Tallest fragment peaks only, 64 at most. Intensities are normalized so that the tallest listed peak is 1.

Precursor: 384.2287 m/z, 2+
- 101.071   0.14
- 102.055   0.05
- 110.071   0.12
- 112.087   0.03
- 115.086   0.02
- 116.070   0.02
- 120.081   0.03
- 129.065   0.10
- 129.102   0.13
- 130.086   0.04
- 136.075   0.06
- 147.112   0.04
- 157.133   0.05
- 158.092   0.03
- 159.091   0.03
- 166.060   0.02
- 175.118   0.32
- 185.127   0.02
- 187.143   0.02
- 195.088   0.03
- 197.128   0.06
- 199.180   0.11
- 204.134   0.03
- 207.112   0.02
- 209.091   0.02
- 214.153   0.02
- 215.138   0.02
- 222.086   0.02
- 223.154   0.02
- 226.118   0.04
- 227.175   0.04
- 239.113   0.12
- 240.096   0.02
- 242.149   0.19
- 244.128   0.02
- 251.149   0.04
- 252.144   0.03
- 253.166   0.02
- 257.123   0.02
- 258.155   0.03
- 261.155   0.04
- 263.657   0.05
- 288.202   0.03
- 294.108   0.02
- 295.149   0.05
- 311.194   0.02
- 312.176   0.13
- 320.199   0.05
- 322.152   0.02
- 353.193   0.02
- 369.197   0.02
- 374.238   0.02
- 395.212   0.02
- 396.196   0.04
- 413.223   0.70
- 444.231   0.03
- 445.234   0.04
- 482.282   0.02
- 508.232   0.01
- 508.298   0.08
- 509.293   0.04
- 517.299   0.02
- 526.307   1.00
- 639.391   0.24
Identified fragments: 175.12 y1 +R; 312.18 y2 +H; 413.22 y3 +T; 526.31 y4 +L; 263.66 y4²⁺; 639.39 y5 +I; 320.20 y5²⁺; 129.07 b2 +GA; 242.15 b3 +I; 158.09 y1-NH3; 295.15 y2-NH3; 395.21 y3-H2O; 396.20 y3-NH3; 508.30 y4-H2O; 311.19 y5-H2O²⁺; 101.07 a2; 214.15 a3; 157.13 int AI-CO; 185.13 int AI; 187.14 int LT-CO; 197.13 int LT-H2O; 199.18 int IL-CO; 215.14 int LT; 227.18 int IL; 239.11 int TH; 110.07 imm(H); 112.09 imm(R-NH3)
Top candidate: GAILTHR, 0.99
Mods: none
Formula: C33H58N12O9
Backbone bonds with an ion: 5 of 6
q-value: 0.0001
From protein: Long-chain-fatty-acid--CoA ligase (VC_1985, Q9KQL3)
Protein positions: 223-229
Taxon: Vibrio cholerae
Residues the ladder does not order: G1-A2

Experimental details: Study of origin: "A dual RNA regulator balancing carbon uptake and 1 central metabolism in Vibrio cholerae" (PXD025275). Organism(s): Vibrio cholerae O1 biovar El Tor str. N16961. Conditions of this sample: material: cell lysate immunoprecipitate; genotype: wild type with SPA-tagged vcdP over-expression plasmid; treatment: anti-FLAG pull-down; medium: LB; time: mid-log phase. Digestion protease: trypsin. Instrument: Q Exactive Plus (fragmentation by HCD).